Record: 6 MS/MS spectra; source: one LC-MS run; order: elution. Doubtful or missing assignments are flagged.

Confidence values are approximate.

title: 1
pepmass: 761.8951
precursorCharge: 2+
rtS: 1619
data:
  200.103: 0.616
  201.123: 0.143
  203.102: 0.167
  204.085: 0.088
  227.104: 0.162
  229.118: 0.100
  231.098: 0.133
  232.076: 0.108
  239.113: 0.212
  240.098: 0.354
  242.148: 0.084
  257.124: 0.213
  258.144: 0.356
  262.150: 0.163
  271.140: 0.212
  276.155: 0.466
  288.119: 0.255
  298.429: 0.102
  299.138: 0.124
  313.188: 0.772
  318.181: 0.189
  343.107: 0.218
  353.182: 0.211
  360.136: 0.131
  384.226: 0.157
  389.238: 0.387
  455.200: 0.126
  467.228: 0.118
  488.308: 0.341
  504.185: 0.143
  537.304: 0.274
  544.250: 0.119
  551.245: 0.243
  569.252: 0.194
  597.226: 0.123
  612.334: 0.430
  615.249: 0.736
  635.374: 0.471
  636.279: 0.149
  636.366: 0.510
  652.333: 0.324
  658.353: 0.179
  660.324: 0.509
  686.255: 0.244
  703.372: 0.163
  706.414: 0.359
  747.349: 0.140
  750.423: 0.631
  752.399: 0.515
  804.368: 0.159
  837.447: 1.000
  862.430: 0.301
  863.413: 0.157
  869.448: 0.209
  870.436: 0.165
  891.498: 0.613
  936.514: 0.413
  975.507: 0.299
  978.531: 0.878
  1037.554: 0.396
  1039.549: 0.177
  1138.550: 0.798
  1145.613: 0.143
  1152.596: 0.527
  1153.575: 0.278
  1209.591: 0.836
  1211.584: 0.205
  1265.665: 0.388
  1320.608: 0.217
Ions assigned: y2+ +EK at 276.155 | y3+ +I at 389.238 | y4+ +V at 488.308 | y5+ +F at 635.374 | y6+ +A at 706.414 | y8+ +GQ at 891.498 | y9+ +S at 978.531 | y10+ +C[Carbamidomethyl] at 1138.550 | y11+ +A at 1209.591 | b3+ +IAQ at 313.188 | b4+ +A at 384.226 | b5+ +C[Carbamidomethyl] at 544.250 | y2-H2O+ at 258.144 | y12-NH3+ at 1320.608 | y12-H2O++ at 660.324 | p-H2O++ at 752.399 | GQA internal at 257.124 | AQA internal at 271.140 | AFV internal at 318.181 | QAC[Carbamidomethyl] internal at 360.136
Best candidate: IAQAC[Carbamidomethyl]SGQAFVIEK at M+1, probability 99%
Formula: C66H108N18O21S
Bonds covered: 9 of 13

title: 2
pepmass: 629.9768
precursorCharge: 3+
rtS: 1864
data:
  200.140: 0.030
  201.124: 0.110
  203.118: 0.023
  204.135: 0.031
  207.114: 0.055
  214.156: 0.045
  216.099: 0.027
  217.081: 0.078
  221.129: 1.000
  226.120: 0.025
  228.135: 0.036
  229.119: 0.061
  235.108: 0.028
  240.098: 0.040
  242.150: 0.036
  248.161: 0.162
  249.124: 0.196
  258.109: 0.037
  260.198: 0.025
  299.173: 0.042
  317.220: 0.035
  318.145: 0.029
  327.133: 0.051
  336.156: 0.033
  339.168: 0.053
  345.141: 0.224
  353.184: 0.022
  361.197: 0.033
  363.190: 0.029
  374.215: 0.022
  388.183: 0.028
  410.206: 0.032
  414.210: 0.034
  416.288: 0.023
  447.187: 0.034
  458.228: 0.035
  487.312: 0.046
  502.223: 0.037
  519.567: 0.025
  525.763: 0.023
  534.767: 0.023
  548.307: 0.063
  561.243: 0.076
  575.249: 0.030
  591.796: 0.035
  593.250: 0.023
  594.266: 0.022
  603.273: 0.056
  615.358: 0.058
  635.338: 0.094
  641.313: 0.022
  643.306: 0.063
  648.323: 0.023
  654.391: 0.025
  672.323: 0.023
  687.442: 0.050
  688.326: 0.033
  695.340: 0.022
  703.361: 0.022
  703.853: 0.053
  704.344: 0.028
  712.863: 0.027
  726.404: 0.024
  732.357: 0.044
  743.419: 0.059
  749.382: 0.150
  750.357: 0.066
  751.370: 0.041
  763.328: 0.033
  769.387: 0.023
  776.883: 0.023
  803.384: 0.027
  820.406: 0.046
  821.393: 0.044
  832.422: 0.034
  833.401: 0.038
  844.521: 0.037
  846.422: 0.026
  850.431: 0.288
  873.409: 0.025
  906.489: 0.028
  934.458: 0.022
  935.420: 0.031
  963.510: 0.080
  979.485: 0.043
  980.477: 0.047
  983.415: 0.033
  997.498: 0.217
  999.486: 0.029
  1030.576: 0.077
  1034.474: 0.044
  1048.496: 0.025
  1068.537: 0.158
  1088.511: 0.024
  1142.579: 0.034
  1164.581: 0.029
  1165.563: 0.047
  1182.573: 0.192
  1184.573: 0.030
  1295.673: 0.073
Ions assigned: y2+ +TK at 248.161 | y3+ +D at 363.190 | y4+ +K[Carbamidomethyl] at 548.307 | y5+ +S at 635.338 | y6+ +N at 749.382 | y7+ +T at 850.431 | y8+ +F at 997.498 | y9+ +A at 1068.537 | y9++ at 534.767 | y10+ +N at 1182.573 | y10++ at 591.796 | y11+ +L at 1295.673 | y11++ at 648.323 | y13++ +EQ at 776.883 | y14++ +S at 820.406 | b2+ +TF at 249.124 | b3+ +S at 336.156 | b5+ +EQ at 593.250 | y6-NH3+ at 732.357 | y7-H2O+ at 832.422 | y7-NH3+ at 833.401 | y8-H2O+ at 979.485 | y8-NH3+ at 980.477 | y9-H2O++ at 525.763 | y10-H2O+ at 1164.581 | y10-NH3+ at 1165.563 | y12-H2O++ at 703.361 | y12-NH3++ at 703.853 | b3-H2O+ at 318.145 | b4-H2O+ at 447.187 | b5-H2O+ at 575.249 | b6-H2O+ at 688.326 | b8-H2O+ at 873.409 | a2+ at 221.129 | LN-CO internal at 200.140 | FS-CO internal at 207.114 | QL-CO internal at 214.156 | TN internal at 216.099 | SE internal at 217.081 | LN internal at 228.135 | FS internal at 235.108 | EQ-H2O internal at 240.098 | QL internal at 242.150 | EQ internal at 258.109 | LNA internal at 299.173 | SEQ-H2O internal at 327.133 | SEQ internal at 345.141 | SK[Carbamidomethyl]D internal at 388.183 | SEQL internal at 458.228 | NSK[Carbamidomethyl]D internal at 502.223
Best candidate: TFSEQLNAFTNSK[Carbamidomethyl]DTK, probability 85%
Formula: C81H126N22O30
Bonds covered: 12 of 15

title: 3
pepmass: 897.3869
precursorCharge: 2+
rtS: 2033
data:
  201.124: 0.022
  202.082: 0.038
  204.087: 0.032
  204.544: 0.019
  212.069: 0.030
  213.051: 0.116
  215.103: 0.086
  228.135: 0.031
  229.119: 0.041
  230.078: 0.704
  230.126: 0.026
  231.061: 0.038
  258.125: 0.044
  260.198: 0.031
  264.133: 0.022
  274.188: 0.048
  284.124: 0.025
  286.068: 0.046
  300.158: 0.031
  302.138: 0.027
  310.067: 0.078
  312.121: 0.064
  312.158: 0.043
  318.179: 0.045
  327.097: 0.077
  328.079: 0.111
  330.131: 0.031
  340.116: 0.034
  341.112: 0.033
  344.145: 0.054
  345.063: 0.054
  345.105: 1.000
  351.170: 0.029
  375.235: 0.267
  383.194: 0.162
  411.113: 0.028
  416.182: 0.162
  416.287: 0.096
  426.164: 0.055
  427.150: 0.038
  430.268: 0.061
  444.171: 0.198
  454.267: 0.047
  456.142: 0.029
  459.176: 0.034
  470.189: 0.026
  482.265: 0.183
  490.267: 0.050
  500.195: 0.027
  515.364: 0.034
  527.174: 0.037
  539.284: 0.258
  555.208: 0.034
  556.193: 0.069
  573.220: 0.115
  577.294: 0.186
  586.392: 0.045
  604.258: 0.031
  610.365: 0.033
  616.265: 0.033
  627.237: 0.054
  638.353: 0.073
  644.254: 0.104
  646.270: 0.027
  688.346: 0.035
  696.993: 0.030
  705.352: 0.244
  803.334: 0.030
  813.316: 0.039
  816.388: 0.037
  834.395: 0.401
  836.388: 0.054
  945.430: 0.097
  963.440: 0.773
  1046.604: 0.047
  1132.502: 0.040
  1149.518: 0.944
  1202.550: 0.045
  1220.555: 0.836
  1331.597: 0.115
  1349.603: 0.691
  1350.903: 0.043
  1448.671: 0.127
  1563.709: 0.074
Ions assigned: y2+ +VR at 274.188 | y3+ +T at 375.235 | y4+ +D at 490.267 | y5+ +S at 577.294 | y6+ +Q at 705.352 | y7+ +E at 834.395 | y8+ +E at 963.440 | y9+ +W at 1149.518 | y10+ +A at 1220.555 | y11+ +E at 1349.603 | y12+ +V at 1448.671 | y13+ +D at 1563.709 | b2+ +ND at 230.078 | b3+ +D at 345.105 | b4+ +V at 444.171 | b5+ +E at 573.220 | b6+ +A at 644.254 | y7-H2O+ at 816.388 | y8-H2O+ at 945.430 | y9-NH3+ at 1132.502 | y10-H2O+ at 1202.550 | y11-H2O+ at 1331.597 | b2-H2O+ at 212.069 | b2-NH3+ at 213.051 | b3-H2O+ at 327.097 | b3-NH3+ at 328.079 | b4-H2O+ at 426.164 | b4-NH3+ at 427.150 | b5-H2O+ at 555.208 | b5-NH3+ at 556.193 | b7-NH3+ at 813.316 | a2+ at 202.082 | a4+ at 416.182 | TV internal at 201.124 | DV internal at 215.103 | VE internal at 229.119 | DD internal at 231.061 | AW internal at 258.125 | VEA internal at 300.158 | DDV internal at 330.131 | DVE internal at 344.145 | DDVE internal at 459.176
Best candidate: NDDVEAWEEQSDTVR at M+1, probability 99%
Formula: C73H109N21O32
Bonds covered: 12 of 14

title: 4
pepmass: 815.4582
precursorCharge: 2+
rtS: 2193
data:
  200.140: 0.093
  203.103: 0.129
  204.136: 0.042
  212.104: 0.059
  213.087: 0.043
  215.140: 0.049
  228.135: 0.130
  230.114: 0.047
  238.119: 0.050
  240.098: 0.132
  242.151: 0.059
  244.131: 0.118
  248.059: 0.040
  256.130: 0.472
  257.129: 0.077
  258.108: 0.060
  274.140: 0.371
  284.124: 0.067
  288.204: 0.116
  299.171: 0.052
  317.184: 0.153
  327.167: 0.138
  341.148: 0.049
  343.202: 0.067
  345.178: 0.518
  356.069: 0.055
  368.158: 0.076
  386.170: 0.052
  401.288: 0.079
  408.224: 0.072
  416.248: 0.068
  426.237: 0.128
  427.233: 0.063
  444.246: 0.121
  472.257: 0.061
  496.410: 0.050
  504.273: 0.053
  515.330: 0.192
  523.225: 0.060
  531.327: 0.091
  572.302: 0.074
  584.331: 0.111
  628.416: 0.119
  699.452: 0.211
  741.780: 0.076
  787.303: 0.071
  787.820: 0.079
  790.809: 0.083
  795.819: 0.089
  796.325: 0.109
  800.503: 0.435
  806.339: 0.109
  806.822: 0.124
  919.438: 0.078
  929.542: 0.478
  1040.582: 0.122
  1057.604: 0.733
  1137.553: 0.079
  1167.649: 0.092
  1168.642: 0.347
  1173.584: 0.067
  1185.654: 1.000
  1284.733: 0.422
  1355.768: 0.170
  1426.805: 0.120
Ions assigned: y2+ +IR at 288.204 | y3+ +I at 401.288 | y4+ +N at 515.330 | y5+ +L at 628.416 | y6+ +A at 699.452 | y7+ +T at 800.503 | y8+ +E at 929.542 | y9+ +Q at 1057.604 | y10+ +Q at 1185.654 | y11+ +V at 1284.733 | y12+ +A at 1355.768 | y13+ +A at 1426.805 | b2+ +TT at 203.103 | b3+ +A at 274.140 | b4+ +A at 345.178 | b5+ +V at 444.246 | b6+ +Q at 572.302 | y9-NH3+ at 1040.582 | y10-H2O+ at 1167.649 | y10-NH3+ at 1168.642 | y10-H2O++ at 584.331 | b3-H2O+ at 256.130 | b4-H2O+ at 327.167 | b5-H2O+ at 426.237 | a4+ at 317.184 | a5+ at 416.248 | VQ-CO internal at 200.140 | VQ internal at 228.135 | QE-CO internal at 230.114 | QE-H2O internal at 240.098 | AAV internal at 242.151 | TAA internal at 244.131 | QE internal at 258.108 | AVQ internal at 299.171 | QQE-H2O internal at 368.158 | QQE internal at 386.170 | AVQQ internal at 427.233
Best candidate: TTAAVQQETALNIIR at M+1, probability 99%
Formula: C69H121N21O24
Bonds covered: 12 of 14

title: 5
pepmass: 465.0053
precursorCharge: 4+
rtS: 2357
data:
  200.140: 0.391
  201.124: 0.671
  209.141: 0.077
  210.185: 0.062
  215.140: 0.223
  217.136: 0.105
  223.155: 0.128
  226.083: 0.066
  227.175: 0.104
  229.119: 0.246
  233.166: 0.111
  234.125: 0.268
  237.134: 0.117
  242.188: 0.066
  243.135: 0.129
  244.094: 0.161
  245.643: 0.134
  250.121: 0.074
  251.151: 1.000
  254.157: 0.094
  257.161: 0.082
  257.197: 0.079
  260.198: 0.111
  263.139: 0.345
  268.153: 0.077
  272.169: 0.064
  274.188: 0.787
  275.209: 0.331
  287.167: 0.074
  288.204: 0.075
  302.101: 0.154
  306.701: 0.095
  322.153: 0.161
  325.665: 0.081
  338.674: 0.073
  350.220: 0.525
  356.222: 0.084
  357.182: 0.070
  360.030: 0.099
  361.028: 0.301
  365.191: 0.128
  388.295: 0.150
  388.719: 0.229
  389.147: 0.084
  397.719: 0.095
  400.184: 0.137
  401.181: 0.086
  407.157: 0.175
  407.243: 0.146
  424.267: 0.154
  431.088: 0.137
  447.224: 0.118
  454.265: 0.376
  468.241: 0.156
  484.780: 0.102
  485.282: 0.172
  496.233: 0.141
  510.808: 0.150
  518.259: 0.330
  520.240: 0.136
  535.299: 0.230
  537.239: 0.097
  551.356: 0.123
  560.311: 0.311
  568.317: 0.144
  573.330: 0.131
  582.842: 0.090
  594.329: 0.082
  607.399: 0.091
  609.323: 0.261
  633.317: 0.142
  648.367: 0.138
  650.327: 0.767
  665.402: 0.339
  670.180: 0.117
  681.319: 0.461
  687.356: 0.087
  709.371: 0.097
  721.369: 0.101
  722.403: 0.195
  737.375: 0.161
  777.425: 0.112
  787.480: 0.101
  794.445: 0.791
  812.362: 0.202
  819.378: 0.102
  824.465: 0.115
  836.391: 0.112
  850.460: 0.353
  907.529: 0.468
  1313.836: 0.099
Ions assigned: y2+ +KK at 275.209 | y3+ +I at 388.295 | y4+ +Y at 551.356 | y5+ +N at 665.402 | y6+ +E at 794.445 | y6++ at 397.719 | y7+ +L at 907.529 | y7++ at 454.265 | y8++ +L at 510.808 | y9++ +D at 568.317 | b2+ +LH at 251.151 | b3+ +V at 350.220 | b4+ +G at 407.243 | b5+ +Q at 535.299 | b5++ at 268.153 | b6+ +D at 650.327 | b6++ at 325.665 | b7+ +A at 721.369 | b8+ +D at 836.391 | y2-H2O+ at 257.197 | y5-NH3+ at 648.367 | y6-NH3+ at 777.425 | y6-H2O++ at 388.719 | b8-NH3+ at 819.378 | a2+ at 223.155 | DAD internal at 302.101 | ENY-H2O internal at 389.147 | VGQD internal at 400.184 | ENY internal at 407.157 | LENY internal at 520.240
Best candidate: LHVGQDADLLENYIKK at M+1, probability 99%
Formula: C83H134N22O26
Bonds covered: 13 of 15

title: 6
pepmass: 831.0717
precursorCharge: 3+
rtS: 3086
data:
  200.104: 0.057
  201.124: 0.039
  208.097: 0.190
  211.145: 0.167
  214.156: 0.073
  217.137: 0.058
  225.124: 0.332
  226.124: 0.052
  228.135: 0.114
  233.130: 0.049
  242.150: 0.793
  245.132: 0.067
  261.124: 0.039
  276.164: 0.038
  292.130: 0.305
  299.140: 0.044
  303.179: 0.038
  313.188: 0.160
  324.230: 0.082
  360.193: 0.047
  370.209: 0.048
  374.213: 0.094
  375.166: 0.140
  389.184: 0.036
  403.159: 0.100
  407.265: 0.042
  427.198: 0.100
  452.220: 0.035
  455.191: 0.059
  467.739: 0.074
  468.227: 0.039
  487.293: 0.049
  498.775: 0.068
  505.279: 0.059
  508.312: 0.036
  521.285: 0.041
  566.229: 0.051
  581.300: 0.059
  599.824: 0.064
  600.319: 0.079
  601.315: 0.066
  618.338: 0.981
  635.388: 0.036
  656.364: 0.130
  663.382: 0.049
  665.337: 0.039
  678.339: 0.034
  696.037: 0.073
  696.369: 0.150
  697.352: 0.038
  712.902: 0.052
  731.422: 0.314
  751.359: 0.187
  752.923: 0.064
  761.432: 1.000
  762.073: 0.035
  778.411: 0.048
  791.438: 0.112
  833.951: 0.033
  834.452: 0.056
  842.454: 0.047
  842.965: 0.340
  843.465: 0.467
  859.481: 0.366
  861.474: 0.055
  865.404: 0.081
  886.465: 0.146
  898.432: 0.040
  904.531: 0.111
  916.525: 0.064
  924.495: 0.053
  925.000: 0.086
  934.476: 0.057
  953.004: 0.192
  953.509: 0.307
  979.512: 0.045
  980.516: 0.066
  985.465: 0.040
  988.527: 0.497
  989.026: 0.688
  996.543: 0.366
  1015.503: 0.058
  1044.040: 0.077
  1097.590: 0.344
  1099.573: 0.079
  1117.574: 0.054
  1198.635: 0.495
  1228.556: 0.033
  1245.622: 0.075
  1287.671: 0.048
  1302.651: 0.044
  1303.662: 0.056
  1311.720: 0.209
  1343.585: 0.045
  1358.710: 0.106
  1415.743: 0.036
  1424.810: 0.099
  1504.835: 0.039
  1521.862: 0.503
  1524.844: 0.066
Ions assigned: y6+ at 751.359 | y7+ +F at 898.432 | y8+ +S at 985.465 | y10+ +DQ at 1228.556 | y11+ +D at 1343.585 | b2+ +LN at 228.135 | b7+ at 934.476 | b7++ at 467.739
Best candidate: LNVFHWHIVDDQSFPYQSEK at M+2, probability 35%

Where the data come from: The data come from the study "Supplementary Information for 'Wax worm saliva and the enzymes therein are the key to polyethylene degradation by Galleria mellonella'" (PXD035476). Sample organism: Galleria mellonella. Recorded for this sample: material: saliva; time: larva; medium: beeswax. Protease used: trypsin. Measured on Q Exactive HF.